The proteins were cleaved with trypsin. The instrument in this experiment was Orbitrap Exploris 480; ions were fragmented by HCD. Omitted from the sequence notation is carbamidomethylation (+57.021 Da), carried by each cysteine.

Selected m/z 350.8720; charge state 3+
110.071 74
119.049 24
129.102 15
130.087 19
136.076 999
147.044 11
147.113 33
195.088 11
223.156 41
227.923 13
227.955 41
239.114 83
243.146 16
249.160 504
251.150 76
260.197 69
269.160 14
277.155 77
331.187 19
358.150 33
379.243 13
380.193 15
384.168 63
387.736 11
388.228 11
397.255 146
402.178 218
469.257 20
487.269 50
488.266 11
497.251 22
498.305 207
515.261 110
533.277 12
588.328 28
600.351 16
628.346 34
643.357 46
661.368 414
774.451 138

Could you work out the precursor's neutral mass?
The neutral mass is 1049.594 Da, from (m/z − 1.00728) × 3.

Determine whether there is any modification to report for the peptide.
No.

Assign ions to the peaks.
110.071 immonium H, 129.102 y1-H2O, 130.087 y1-NH3, 136.076 immonium Y, 147.113 y1, 223.156 int HL-CO, 239.114 int TH, 249.160 a2, 251.150 int HL, 260.197 y2, 277.155 b2, 331.187 y5++, 379.243 y3-H2O, 384.168 int YTH-H2O, 397.255 y3, 402.178 int YTH, 469.257 y7++, 498.305 y4, 515.261 int LYTH, 643.357 y5-H2O, 661.368 y5, 774.451 y6

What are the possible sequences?
1. IYLYTHLK - 0.99

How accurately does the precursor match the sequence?
Calculated m/z 350.8709 implies an error of +3.0 ppm.